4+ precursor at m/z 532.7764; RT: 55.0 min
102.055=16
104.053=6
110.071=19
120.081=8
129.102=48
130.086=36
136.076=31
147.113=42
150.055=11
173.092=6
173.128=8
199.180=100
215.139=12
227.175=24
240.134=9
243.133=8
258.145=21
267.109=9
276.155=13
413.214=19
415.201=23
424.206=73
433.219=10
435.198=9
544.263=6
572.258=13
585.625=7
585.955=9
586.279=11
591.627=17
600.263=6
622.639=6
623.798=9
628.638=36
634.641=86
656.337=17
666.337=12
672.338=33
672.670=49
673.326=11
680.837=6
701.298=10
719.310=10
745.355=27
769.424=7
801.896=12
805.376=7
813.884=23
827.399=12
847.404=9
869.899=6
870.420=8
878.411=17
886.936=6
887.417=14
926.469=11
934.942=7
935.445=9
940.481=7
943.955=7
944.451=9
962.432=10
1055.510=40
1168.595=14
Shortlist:
1. LLEAARIDGNLDYRDHEK (confident)
Modifications: none; Chemical formula: C91H146N28O31; Error: +2.6 ppm; Share of listed intensity explained: 65%; Bond coverage: 10 of 17; Protein: RNA polymerase-associated protein CTR9 homolog (CTR9, Q6PD62); Position in protein: 63-80; Organism: Homo sapiens; Residues the ladder does not order: R6-D8, G9-L11, Y13-D15
Fragment matches:
102.055=16 = E immonium
104.053=6 = unassigned
110.071=19 = H immonium
120.081=8 = unassigned
129.102=48 = y1-H2O
130.086=36 = y1-NH3
136.076=31 = Y immonium
147.113=42 = y1
150.055=11 = unassigned
173.092=6 = unassigned
173.128=8 = unassigned
199.180=100 = a2
215.139=12 = int. LE-CO
227.175=24 = b2
240.134=9 = unassigned
243.133=8 = int. LE
258.145=21 = y2-H2O
267.109=9 = int. HE
276.155=13 = y2
413.214=19 = y3
415.201=23 = y6-H2O 2+
424.206=73 = y6 2+
433.219=10 = unassigned
435.198=9 = int. DYR
544.263=6 = y13 3+
572.258=13 = int. YRDH
585.625=7 = unassigned
585.955=9 = unassigned
586.279=11 = y9-H2O 2+
591.627=17 = y15 3+
600.263=6 = unassigned
622.639=6 = unassigned
623.798=9 = y10 2+
628.638=36 = unassigned
634.641=86 = y16 3+
656.337=17 = unassigned
666.337=12 = y5-H2O
672.338=33 = y17 3+
672.670=49 = y17 3+ M+1
673.326=11 = unassigned
680.837=6 = unassigned
701.298=10 = unassigned
719.310=10 = unassigned
745.355=27 = unassigned
769.424=7 = unassigned
801.896=12 = unassigned
805.376=7 = unassigned
813.884=23 = unassigned
827.399=12 = unassigned
847.404=9 = y6
869.899=6 = unassigned
870.420=8 = unassigned
878.411=17 = unassigned
886.936=6 = y15 2+
887.417=14 = unassigned
926.469=11 = unassigned
934.942=7 = unassigned
935.445=9 = unassigned
940.481=7 = unassigned
943.955=7 = unassigned
944.451=9 = unassigned
962.432=10 = y7
1055.510=40 = unassigned
1168.595=14 = unassigned

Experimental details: Derived from Homo sapiens. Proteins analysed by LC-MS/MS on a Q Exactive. Recorded for this sample: method: Q Exactive, LC-MS/MS. Proteolysis was carried out with trypsin. Ion dissociation was performed by HCD.